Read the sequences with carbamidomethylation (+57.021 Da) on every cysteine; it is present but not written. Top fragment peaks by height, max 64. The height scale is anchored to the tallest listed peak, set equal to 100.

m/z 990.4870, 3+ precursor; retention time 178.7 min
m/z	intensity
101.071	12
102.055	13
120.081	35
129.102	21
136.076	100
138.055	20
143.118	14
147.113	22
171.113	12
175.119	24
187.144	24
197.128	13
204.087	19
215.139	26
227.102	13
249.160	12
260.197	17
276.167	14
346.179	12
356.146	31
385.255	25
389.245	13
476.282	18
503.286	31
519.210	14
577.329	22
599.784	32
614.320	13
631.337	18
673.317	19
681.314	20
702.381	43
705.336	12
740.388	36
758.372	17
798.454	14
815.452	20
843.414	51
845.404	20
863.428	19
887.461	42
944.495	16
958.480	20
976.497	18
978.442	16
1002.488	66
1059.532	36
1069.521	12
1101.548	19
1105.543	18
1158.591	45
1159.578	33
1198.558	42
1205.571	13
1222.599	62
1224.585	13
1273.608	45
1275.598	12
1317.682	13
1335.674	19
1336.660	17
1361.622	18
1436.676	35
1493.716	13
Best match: TISSSTQASIELDSLYDGVDFYTSITR
Assignment confidence: 0.45
Close rivals: TLSSSTQASIEIDSLYDGVDFYTSITR (confidence 0.45)
The sequence fits with Ile and with Leu.
Annotation for the first candidate: {"175.119": "y1", "276.167": "y2", "389.245": "y3", "476.282": "y4", "577.329": "y5", "740.388": "y6", "887.461": "y7", "1002.488": "y8", "1101.548": "y9", "1158.591": "y10", "1273.608": "y11", "1436.676": "y12", "215.139": "b2", "705.336": "b7", "976.497": "b10", "1105.543": "b11", "197.128": "b2-18", "758.372": "b8-18", "845.404": "b9-18", "958.480": "b10-18", "187.144": "a2", "101.071": "imm Q", "102.055": "imm E", "120.081": "imm F", "136.076": "imm Y"}

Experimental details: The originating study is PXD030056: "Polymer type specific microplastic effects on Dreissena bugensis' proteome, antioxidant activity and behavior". Sample source (organism): Dreissena rostriformis bugensis. Enzyme used for proteolysis: trypsin. The mass spectrometer was Q Exactive HF-X.